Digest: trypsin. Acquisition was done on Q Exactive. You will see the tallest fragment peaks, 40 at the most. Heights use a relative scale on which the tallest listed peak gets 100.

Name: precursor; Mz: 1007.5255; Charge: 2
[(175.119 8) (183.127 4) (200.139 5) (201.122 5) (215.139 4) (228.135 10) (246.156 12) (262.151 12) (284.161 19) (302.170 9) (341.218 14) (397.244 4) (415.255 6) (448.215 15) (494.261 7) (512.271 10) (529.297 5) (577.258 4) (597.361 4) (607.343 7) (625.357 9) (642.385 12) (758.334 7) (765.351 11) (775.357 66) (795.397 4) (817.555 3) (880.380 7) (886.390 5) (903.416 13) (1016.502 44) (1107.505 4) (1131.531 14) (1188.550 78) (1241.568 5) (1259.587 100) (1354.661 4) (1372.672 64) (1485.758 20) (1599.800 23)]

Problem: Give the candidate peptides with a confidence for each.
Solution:
1. STLLNLLAGDLQPTEGESR (0.98)

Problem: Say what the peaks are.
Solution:
y12+	1259.587
y11+	1188.550
y7+	775.357
y13+	1372.672
y9+	1016.502
y15+	1599.800
y14+	1485.758
b3-H2O+	284.161
y4+	448.215
int(LLN)	341.218
y10+	1131.531
y8+	903.416
y2+	262.151
b6+	642.385
b5-NH3+	512.271
int(LN)	228.135
b6-NH3+	625.357
b3+	302.170
y1+	175.119
y7-NH3+	758.334
b4+	415.255
y8-NH3+	886.390
b5+	529.297
y12-H2O+	1241.568
int(LN-CO)	200.139
b4-H2O+	397.244
int(TL)	215.139
y13-H2O+	1354.661
y5+	577.258

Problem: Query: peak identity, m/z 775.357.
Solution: Assignment for m/z 775.357: y7+, i.e. the last 7 residues (PTEGESR), charge 1+.

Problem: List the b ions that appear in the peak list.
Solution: b3, b4, b5 and b6.

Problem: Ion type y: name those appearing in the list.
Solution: y1, y2, y4, y5, y7, y8, y9, y10, y11, y12, y13, y14 and y15.

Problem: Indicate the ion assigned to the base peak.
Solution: Peak m/z 1259.587 -> y12+: the last 12 residues (AGDLQPTEGESR), charge 1+.